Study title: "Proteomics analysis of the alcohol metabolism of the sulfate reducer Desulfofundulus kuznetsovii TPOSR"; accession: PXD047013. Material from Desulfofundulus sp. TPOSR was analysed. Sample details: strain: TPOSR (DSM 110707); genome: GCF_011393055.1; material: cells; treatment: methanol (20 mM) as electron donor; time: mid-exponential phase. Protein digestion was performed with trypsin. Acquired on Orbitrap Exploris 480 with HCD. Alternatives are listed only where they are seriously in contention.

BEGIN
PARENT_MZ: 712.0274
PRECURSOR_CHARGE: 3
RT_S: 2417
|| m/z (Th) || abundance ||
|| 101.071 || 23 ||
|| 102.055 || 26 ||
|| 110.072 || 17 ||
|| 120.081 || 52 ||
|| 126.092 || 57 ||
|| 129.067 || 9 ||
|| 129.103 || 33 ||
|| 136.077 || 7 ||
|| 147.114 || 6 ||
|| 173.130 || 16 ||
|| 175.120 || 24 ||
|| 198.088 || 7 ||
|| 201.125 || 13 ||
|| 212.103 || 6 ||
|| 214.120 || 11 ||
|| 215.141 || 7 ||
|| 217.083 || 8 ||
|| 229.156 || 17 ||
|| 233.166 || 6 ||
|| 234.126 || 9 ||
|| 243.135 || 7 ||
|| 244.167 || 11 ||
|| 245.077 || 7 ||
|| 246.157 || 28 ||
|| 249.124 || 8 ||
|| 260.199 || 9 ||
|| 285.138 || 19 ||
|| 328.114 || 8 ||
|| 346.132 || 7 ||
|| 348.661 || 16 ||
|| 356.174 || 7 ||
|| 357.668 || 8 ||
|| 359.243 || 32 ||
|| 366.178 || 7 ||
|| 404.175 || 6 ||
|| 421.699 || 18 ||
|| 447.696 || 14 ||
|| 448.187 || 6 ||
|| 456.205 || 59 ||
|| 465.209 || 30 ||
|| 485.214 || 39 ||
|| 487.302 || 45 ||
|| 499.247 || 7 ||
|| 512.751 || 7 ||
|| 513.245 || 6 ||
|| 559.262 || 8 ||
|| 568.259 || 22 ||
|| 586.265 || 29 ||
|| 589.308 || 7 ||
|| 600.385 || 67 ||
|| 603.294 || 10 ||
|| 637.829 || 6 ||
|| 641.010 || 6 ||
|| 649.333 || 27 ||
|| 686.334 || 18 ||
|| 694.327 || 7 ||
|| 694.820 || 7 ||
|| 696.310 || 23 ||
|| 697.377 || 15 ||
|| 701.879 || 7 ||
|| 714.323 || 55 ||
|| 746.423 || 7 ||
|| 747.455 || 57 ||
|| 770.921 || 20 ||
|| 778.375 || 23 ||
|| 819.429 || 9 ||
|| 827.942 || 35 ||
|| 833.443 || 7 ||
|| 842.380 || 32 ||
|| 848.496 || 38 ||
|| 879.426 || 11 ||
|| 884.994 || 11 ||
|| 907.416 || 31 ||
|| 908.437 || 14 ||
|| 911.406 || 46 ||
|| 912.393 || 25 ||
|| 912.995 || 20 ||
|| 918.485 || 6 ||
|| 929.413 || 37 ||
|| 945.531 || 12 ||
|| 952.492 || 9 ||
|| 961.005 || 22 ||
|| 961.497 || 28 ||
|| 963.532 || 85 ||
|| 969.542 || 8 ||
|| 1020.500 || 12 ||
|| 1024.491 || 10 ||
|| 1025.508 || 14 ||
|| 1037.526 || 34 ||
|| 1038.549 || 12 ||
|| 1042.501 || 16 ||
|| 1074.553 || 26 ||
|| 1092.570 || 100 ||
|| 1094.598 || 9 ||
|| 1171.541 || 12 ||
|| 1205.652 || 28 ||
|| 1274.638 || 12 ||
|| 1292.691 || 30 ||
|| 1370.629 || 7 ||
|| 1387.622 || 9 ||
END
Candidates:
#1 HFAETQQSLEDTFLQLAR | near certain, 99%
Mods: none
Calculated mass: 2133.0491 Da
Error: +5.3 ppm
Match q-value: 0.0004
Specificity: one end was not made by the enzyme
Residues whose order the peaks leave open: H1-F2
Fragment ions:
ion	m/z
y9	1092.570
y8	963.532
y5	600.385
b8-H2O^2	456.205
y6	747.455
b6	714.323
imm F	120.081
b8-H2O	911.406
y4	487.302
b4	485.214
y7	848.496
b8	929.413
b7	842.380
y3	359.243
y11	1292.691
b8^2	465.209
b5	586.265
y10	1205.652
y2	246.157
y9-H2O	1074.553
imm E	102.055
b8-NH3	912.393
y1	175.120
imm Q	101.071
b6-H2O	696.310
b5-H2O	568.259
b2	285.138
b7^2	421.699
imm H	110.072
int SL-CO	173.130
b9	1042.501
b6-H2O^2	348.661
int SL	201.125
y8-H2O	945.531
b10	1171.541
b15-H2O^2	879.426
b9-H2O	1024.491
b12	1387.622
int DT	217.083
int TF	249.124
b6^2	357.668
int LE	243.135
b3	356.174
y12-H2O^2	701.879
b9-H2O^2	512.751
int ED	245.077
int LE-CO	215.141
b9-NH3^2	513.245